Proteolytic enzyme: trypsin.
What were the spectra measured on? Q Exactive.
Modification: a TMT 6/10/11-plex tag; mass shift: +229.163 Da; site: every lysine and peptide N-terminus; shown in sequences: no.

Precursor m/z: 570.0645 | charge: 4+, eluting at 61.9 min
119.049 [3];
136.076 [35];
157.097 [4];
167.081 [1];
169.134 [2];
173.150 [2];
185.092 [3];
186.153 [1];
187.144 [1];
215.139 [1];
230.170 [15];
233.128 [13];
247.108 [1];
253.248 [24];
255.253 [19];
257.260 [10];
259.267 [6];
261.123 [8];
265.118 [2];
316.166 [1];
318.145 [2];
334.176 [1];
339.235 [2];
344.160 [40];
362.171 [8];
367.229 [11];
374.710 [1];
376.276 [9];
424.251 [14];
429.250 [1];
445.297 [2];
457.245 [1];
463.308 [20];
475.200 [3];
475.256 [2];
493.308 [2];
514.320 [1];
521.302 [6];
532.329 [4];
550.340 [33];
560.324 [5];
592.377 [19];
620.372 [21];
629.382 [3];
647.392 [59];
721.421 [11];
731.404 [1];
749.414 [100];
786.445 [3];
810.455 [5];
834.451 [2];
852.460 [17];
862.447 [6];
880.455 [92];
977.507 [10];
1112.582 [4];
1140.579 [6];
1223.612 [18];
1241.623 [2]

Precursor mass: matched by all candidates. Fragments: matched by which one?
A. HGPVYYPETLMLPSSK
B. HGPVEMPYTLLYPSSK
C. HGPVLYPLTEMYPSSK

B

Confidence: 99%
Assigned peaks: 749.414 b5; 880.455 b6; 647.392 y4; 344.160 int. PYT-H2O; 136.076 imm(Y); 550.340 y3; 620.372 b4; 463.308 y2; 592.377 a4; 1223.612 b9-H2O; 852.460 a6; 230.170 whole tag; 424.251 b2; 233.128 int. PY-CO; 367.229 b1; 721.421 a5; 977.507 b7; 376.276 y1; 261.123 int. PY; 362.171 int. PYT; 862.447 b6-H2O; 1140.579 b8; 521.302 b3; 810.455 y5; 157.097 int. PS-CO; 532.329 y3-H2O; 1112.582 a8; 185.092 int. PS; 629.382 y4-H2O; 339.235 a1; 445.297 y2-H2O; 493.308 a3; 1241.623 b9; 265.118 int. YT; 475.256 int. PYTL; 731.404 b5-H2O; 247.108 int. YT-H2O; 167.081 int. PS-H2O; 215.139 int. TL; 187.144 int. TL-CO